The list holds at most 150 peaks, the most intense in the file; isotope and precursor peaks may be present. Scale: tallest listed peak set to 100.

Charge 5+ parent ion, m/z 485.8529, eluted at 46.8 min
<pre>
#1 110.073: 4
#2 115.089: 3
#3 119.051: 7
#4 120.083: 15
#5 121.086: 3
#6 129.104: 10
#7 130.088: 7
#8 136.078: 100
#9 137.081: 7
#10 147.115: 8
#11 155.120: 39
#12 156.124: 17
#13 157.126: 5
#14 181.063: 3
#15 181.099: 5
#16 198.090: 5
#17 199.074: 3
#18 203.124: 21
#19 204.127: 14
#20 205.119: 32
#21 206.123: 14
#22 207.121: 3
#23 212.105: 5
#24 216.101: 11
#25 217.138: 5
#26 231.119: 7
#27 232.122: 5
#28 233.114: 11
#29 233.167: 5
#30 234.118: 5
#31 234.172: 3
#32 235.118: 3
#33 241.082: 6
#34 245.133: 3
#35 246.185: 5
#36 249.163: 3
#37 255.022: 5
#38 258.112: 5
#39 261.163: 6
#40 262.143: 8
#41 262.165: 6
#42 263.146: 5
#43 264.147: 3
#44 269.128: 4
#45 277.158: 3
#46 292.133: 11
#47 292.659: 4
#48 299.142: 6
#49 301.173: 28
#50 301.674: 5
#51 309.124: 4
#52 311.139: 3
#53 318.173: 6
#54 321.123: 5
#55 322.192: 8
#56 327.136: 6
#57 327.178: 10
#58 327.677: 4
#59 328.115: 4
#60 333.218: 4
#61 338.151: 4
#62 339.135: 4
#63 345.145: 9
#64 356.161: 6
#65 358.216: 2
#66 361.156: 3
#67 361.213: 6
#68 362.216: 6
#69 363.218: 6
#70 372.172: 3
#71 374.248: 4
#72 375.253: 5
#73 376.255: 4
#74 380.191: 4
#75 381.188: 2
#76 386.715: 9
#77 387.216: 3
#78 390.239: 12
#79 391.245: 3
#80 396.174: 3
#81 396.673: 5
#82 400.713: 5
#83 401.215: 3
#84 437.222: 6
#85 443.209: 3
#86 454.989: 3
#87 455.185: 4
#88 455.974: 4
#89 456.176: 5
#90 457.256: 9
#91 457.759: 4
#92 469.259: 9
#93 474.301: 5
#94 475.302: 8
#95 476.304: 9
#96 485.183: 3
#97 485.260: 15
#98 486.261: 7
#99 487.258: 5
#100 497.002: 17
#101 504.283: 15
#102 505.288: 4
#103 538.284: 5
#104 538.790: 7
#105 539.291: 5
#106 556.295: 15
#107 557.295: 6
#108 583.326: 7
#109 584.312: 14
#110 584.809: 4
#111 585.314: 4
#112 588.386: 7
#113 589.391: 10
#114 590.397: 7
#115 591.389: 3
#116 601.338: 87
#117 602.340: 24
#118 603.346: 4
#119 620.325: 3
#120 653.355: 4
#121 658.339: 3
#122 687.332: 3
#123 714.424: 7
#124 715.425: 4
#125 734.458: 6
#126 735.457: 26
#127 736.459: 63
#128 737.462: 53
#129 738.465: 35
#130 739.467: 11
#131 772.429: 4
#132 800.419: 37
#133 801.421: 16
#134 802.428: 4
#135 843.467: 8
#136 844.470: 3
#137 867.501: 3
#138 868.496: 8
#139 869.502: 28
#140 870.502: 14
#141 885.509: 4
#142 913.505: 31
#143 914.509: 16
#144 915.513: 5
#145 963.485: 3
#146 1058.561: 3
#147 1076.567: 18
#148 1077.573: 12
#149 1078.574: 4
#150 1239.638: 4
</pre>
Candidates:
#1 LAHFSPFLYYQSQELPNGSVK, near certain, 99%
Chemical formula: C114H165N27O32 | Mass error: +6.9 ppm | Intensity explained: 52% | Order not shown by the fragments: L1-H3, S12-Q13
Peak labels: 136.078 immonium Y, 601.338 y6, 800.419 b7, 913.505 b8, 301.173 y6++, 602.340 y6 13C, 1076.567 b9, 801.421 b7 13C, 914.509 b8 13C, 556.295 b5, 120.083 immonium F, 504.283 y5, 584.312 y6-NH3, 1077.573 b9 13C, 390.239 y4, 292.133 int YQ, 216.101 int QS, 327.178 b6++, 129.104 y1-H2O, 345.145 int SQE, 457.256 b8++, 469.259 b4, 147.115 y1, 843.467 y8, 322.192 b3, 583.326 y6-H2O, 714.424 y7, 137.081 immonium Y 13C, 538.790 b9++, 130.088 y1-NH3, 327.136 int YY, 261.163 int FL, 557.295 b5 13C, 356.161 int PNGS, 299.142 int YY-CO, 318.173 b6-H2O++, 258.112 int QE, 301.674 y6++ 13C, 212.105 int PN, 217.138 int PF-CO, 246.185 y2, 198.090 int QS-H2O, 915.513 b8 13C2, 539.291 b9++ 13C, 400.713 b7++, 538.284 b5-H2O, 233.167 int FL-CO, 292.659 y6-NH3++, 585.314 y6-NH3 13C, 772.429 a7, 653.355 b6, 269.128 int PNG, 457.759 b8++ 13C, 885.509 a8, 333.218 y3, 1239.638 b10, 603.346 y6 13C2, 715.425 y7 13C, 1078.574 b9 13C2, 505.288 y5 13C, 327.677 b6++ 13C, 110.073 immonium H, 802.428 b7 13C2, 1058.561 y10, 620.325 b10++, 844.470 y8 13C, 277.158 int LY, 401.215 b7++ 13C, 443.209 int AHFS, 249.163 int LY-CO, 245.133 int PF, 121.086 immonium F 13C, 372.172 int HFS, 391.245 y4 13C, 358.216 int PFL

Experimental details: This one is from Homo sapiens. Digest: trypsin. Precursors were fragmented using HCD.